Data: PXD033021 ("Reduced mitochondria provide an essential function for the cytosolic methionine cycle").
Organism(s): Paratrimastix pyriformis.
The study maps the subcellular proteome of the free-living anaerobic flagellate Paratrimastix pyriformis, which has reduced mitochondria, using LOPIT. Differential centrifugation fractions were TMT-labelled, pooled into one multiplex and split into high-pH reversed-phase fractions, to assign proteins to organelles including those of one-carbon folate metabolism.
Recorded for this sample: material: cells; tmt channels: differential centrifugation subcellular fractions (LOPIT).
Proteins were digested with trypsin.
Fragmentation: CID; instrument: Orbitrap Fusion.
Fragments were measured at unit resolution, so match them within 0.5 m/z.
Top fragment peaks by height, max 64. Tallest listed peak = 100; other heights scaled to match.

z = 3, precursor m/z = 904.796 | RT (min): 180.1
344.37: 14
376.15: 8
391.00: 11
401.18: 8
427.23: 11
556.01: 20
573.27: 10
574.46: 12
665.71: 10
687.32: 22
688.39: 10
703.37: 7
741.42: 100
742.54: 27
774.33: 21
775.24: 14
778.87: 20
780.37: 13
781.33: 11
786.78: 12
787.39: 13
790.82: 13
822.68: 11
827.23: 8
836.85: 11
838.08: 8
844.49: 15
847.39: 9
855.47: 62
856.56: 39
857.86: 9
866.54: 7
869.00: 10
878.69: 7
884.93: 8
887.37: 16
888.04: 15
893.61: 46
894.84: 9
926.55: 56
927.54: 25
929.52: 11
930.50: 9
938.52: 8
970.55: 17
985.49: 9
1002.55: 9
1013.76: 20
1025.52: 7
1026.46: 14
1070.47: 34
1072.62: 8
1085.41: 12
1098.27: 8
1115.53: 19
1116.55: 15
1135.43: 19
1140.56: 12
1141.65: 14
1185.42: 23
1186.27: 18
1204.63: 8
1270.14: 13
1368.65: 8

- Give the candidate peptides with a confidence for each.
  [Acetyl]-STITELSNNLTQDLDVANPDQILR (secure, 99%)

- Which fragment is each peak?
  401.18 y3
427.23 b4-H2O
687.32 b6
688.39 b6 M+1
741.42 y6
742.54 y6 M+1
774.33 b7
775.24 b7 M+1
787.39 b14 2+
844.49 b15 2+
855.47 y7
856.56 y7 M+1
884.93 b16-H2O 2+
893.61 b16 2+
926.55 y8
927.54 y8 M+1
929.52 b17 2+
1002.55 b9
1013.76 y18 2+
1025.52 y9
1070.47 y19 2+
1115.53 b10
1116.55 b10 M+1
1140.56 y10
1185.42 y21 2+
1368.65 y12

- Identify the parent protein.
  Glucokinase regulatory protein (PAPYR_9112, A0ABQ8UCW1), residues 2 to 25.